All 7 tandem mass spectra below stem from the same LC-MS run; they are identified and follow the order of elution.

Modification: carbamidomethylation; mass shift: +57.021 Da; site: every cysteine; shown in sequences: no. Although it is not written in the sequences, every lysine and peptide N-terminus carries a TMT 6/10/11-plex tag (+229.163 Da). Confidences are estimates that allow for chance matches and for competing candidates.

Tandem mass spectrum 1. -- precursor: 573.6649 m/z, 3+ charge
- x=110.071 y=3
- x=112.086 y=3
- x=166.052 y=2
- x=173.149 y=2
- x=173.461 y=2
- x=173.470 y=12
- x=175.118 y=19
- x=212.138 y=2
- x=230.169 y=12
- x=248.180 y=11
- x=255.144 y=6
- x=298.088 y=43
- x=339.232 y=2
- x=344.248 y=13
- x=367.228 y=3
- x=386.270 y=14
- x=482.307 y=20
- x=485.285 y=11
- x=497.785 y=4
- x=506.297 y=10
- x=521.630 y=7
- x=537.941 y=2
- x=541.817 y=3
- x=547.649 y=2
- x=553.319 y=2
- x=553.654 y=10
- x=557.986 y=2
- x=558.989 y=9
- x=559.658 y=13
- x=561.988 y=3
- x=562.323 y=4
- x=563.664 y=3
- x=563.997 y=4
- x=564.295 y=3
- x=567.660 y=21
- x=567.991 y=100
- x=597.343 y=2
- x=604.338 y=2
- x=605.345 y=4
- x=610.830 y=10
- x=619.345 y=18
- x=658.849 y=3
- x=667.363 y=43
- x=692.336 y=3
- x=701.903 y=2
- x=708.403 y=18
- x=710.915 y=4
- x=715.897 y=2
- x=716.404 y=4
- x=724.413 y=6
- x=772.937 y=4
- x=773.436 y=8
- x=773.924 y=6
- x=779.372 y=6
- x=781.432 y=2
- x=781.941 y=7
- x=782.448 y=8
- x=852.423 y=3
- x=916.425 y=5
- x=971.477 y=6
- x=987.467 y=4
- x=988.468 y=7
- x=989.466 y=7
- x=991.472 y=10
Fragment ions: 175.118 [y(1) +R]; 482.307 [y(4) +PLP]; 708.403 [y(6) +PE]; 667.363 [y(12)²⁺]; 386.270 [b(1) +R]; 506.297 [b(7)²⁺]; 619.345 [b(9)²⁺ +PE]; 724.413 [b(11)²⁺ +PL]; 772.937 [b(12)²⁺ +P]; 255.144 [y(2)-NH3]; 658.849 [y(12)-NH3²⁺]; 497.785 [b(7)-NH3²⁺]; 610.830 [b(9)-NH3²⁺]; 715.897 [b(11)-NH3²⁺]; 567.660 [parent-H2O³⁺]; 567.991 [parent-NH3³⁺]; 112.086 [imm R-NH3]; 230.169 [cleaved tag]; 716.404 [b(11)-NH3²⁺ isotope]
Likeliest peptide: RPPTSSRPEPLPR
Confidence: 90%

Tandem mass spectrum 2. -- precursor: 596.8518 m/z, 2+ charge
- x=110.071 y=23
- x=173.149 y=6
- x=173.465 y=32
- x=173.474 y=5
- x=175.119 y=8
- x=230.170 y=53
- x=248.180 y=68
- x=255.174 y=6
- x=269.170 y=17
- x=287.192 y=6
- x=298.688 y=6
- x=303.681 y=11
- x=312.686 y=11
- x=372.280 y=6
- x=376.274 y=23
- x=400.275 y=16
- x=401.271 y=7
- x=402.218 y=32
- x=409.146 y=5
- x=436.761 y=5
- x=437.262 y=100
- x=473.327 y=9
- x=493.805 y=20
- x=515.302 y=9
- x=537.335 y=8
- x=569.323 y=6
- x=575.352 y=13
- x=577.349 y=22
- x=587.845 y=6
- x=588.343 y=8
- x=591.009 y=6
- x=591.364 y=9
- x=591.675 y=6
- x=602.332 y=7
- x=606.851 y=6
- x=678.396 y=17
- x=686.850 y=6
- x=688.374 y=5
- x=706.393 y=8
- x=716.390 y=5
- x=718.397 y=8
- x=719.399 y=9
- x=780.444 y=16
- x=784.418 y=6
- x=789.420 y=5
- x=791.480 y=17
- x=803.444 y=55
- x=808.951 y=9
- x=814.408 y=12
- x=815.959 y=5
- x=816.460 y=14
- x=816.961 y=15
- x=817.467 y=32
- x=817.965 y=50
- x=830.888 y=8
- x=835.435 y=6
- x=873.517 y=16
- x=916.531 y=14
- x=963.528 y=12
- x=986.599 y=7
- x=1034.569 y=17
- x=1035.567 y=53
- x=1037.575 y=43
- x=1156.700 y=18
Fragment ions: 376.274 [y(1) +K]; 591.364 [y(4) +GSA]; 678.396 [y(5) +S]; 791.480 [y(6) +I]; 287.192 [b(1) +G]; 402.218 [b(2) +D]; 515.302 [b(3) +I]; 602.332 [b(4) +S]; 587.845 [parent-H2O²⁺]; 230.170 [cleaved tag]; 588.343 [parent-H2O²⁺ isotope]
Likeliest peptide: GDISGSAK
Confidence: 90%

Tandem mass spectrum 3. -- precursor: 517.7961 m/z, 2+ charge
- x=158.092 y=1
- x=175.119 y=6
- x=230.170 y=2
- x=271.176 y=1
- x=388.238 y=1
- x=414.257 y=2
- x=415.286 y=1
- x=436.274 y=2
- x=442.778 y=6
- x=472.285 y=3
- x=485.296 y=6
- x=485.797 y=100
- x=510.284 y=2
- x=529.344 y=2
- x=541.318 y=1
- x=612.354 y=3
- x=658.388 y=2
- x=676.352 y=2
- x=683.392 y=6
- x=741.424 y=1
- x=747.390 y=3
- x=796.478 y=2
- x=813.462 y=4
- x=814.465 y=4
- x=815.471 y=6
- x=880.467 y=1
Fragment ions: 175.119 [y(1) +R]; 529.344 [y(5)]; 658.388 [y(6) +E]; 676.352 [b(4)]; 747.390 [b(5) +A]; 158.092 [y(1)-NH3]; 271.176 [y(2)-NH3]; 541.318 [b(3)-CH4SO]; 612.354 [b(4)-CH4SO]; 683.392 [b(5)-CH4SO]; 796.478 [b(6)-CH4SO]; 485.797 [parent-CH4SO²⁺]; 230.170 [cleaved tag]
Likeliest peptide: M[Oxidation]EVAALR
Confidence: 90%

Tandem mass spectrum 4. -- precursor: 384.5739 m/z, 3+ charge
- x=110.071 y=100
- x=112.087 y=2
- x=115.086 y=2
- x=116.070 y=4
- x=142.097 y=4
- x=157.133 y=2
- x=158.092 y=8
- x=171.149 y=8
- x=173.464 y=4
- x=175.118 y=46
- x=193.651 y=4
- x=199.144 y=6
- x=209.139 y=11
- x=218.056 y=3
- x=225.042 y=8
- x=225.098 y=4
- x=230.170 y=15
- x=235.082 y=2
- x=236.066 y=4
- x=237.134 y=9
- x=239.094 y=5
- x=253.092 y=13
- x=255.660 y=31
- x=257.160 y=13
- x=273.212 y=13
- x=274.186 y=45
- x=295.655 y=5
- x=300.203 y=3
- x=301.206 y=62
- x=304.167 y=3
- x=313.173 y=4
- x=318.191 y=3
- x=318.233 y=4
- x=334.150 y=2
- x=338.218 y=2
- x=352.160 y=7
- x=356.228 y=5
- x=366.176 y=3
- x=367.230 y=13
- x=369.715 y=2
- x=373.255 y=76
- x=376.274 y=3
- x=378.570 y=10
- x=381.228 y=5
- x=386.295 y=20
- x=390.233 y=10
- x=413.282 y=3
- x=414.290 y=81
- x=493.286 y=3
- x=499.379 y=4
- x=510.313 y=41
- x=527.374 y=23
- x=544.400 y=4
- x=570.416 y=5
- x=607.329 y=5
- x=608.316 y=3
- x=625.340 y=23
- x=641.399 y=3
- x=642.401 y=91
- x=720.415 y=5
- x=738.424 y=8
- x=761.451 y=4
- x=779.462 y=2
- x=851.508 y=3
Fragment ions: 175.118 [y(1) +R]; 274.186 [y(2) +V]; 373.255 [y(3) +V]; 510.313 [y(4) +H]; 255.660 [y(4)²⁺]; 625.340 [y(5) +D]; 313.173 [y(5)²⁺]; 738.424 [y(6) +L]; 369.715 [y(6)²⁺]; 851.508 [y(7) +I]; 301.206 [b(1) +A]; 414.290 [b(2) +I]; 527.374 [b(3) +L]; 642.401 [b(4) +D]; 779.462 [b(5) +H]; 390.233 [b(5)²⁺]; 158.092 [y(1)-NH3]; 257.160 [y(2)-NH3]; 356.228 [y(3)-NH3]; 493.286 [y(4)-NH3]; 607.329 [y(5)-H2O]; 608.316 [y(5)-NH3]; 304.167 [y(5)-H2O²⁺]; 720.415 [y(6)-H2O]; 761.451 [b(5)-H2O]; 381.228 [b(5)-H2O²⁺]; 273.212 [a(1)]; 386.295 [a(2)]; 499.379 [a(3)]; 378.570 [parent-H2O³⁺]; 171.149 [internal VV-CO]; 199.144 [internal VV]; 209.139 [internal HV-CO]; 225.098 [internal DH-CO]; 237.134 [internal HV]; 253.092 [internal DH]; 352.160 [internal DHV]; 366.176 [internal LDH]; 110.071 [imm H]; 112.087 [imm R-NH3]; 230.170 [cleaved tag]
Likeliest peptide: AILDHVVR
Confidence: 99%

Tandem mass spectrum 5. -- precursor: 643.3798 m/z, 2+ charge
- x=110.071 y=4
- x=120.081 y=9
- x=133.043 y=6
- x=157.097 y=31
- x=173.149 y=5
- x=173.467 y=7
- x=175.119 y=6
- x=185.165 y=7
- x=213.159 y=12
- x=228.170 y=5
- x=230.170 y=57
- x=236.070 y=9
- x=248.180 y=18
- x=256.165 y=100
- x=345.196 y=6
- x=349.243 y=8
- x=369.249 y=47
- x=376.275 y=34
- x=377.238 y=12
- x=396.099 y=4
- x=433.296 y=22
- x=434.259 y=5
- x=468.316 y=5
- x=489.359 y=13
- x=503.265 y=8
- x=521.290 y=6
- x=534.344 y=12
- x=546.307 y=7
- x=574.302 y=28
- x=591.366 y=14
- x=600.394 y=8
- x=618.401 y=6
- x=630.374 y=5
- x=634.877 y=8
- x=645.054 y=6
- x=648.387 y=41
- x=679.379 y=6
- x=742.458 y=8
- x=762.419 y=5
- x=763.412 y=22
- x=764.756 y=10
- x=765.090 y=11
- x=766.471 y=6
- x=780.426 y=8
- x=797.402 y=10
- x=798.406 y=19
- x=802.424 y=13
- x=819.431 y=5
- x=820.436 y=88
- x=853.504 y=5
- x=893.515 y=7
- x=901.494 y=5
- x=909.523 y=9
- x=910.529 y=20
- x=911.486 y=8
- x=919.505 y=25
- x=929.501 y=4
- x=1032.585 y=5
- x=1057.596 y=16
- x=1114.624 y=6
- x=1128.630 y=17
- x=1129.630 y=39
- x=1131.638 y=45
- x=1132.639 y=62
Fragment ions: 376.275 [y(1) +K]; 489.359 [y(2) +L]; 618.401 [y(3) +E]; 909.523 [y(6) +GSF]; 377.238 [b(1) +F]; 434.259 [b(2) +G]; 521.290 [b(3) +S]; 797.402 [b(5) +FE]; 600.394 [y(3)-H2O]; 349.243 [a(1)]; 120.081 [imm F]; 230.170 [cleaved tag]
Likeliest peptide: FGSFELK
Confidence: 90%

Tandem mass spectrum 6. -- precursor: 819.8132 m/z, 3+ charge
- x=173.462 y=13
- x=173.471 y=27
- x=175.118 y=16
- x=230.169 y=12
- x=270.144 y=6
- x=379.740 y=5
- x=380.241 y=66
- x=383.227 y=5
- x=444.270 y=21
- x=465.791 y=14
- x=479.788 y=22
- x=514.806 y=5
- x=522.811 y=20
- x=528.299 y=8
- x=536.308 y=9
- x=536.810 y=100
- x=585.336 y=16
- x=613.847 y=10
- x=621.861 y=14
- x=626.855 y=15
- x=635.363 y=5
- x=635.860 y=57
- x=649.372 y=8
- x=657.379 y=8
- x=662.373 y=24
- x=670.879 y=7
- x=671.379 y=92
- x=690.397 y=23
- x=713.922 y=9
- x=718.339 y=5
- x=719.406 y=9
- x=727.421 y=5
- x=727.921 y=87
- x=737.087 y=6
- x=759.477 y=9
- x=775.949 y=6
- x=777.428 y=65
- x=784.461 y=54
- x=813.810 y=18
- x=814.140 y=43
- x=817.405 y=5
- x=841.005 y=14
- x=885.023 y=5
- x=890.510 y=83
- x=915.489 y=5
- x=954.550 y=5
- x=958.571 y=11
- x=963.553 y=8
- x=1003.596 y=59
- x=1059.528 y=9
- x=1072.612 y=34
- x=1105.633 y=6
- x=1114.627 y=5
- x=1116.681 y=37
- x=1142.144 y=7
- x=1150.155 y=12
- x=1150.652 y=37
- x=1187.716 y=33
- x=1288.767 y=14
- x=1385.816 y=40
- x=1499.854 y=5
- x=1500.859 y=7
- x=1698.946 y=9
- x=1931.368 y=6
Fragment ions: 175.118 [y(1) +R]; 690.397 [y(6)]; 777.428 [y(7) +S]; 890.510 [y(8) +L]; 1003.596 [y(9) +L]; 1116.681 [y(10) +L]; 1187.716 [y(11) +A]; 1288.767 [y(12) +T]; 1385.816 [y(13) +P]; 1499.854 [y(14) +N]; 1698.946 [y(16) +QA]; 759.477 [b(3) +GKD]; 380.241 [b(3)²⁺]; 444.270 [b(4)²⁺ +Q]; 958.571 [b(5) +A]; 479.788 [b(5)²⁺]; 1072.612 [b(6) +N]; 536.810 [b(6)²⁺]; 585.336 [b(7)²⁺ +P]; 635.860 [b(8)²⁺ +T]; 671.379 [b(9)²⁺ +A]; 727.921 [b(10)²⁺ +L]; 784.461 [b(11)²⁺ +L]; 841.005 [b(12)²⁺ +L]; 963.553 [b(15)²⁺ +SGT]; 528.299 [b(6)-NH3²⁺]; 626.855 [b(8)-H2O²⁺]; 662.373 [b(9)-H2O²⁺]; 719.406 [b(10)-NH3²⁺]; 775.949 [b(11)-NH3²⁺]; 954.550 [b(15)-H2O²⁺]; 813.810 [parent-H2O³⁺]; 814.140 [parent-NH3³⁺]; 270.144 [internal PTA]; 383.227 [internal PTAL]; 230.169 [cleaved tag]; 1500.859 [y(14) isotope]
Likeliest peptide: GKDQANPTALLLSGTMLLR
Confidence: 99%

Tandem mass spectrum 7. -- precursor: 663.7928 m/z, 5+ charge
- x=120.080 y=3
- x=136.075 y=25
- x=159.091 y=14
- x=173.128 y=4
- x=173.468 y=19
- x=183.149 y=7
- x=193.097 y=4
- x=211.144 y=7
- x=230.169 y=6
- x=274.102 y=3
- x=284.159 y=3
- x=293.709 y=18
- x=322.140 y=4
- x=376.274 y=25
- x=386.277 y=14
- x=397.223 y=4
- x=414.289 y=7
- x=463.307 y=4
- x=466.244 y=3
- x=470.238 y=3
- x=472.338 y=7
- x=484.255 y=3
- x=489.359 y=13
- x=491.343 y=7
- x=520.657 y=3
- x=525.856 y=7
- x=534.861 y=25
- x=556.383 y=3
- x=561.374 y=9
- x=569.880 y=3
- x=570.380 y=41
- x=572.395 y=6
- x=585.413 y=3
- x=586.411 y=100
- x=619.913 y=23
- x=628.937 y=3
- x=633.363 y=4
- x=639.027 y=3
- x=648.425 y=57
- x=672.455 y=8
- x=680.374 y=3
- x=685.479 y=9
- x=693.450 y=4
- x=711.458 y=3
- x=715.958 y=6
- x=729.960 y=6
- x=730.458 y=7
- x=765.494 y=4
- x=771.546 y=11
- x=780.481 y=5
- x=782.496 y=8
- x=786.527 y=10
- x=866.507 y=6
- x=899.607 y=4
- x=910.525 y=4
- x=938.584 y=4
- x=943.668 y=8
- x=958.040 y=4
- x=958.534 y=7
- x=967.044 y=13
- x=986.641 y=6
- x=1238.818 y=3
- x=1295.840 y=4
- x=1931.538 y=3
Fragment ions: 376.274 [y(1) +K]; 943.668 [y(4) +PLK]; 472.338 [y(4)²⁺]; 572.395 [y(6)²⁺ +TV]; 628.937 [y(7)²⁺ +I]; 672.455 [y(8)²⁺ +S]; 765.494 [y(9)²⁺ +W]; 414.289 [b(2) +AI]; 711.458 [b(5) +PLS]; 782.496 [b(6) +A]; 938.584 [b(8) +VG]; 693.450 [b(5)-H2O]; 136.075 [imm Y]; 159.091 [imm W]; 230.169 [cleaved tag]
Likeliest peptide: AIPLSAVGYTGDSNPLWSITVPLKK
Confidence: 90%

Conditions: Sample source (organism): Thermochaetoides thermophila. The protease here was trypsin. The instrument was Q Exactive Plus, and the fragmentation method was HCD.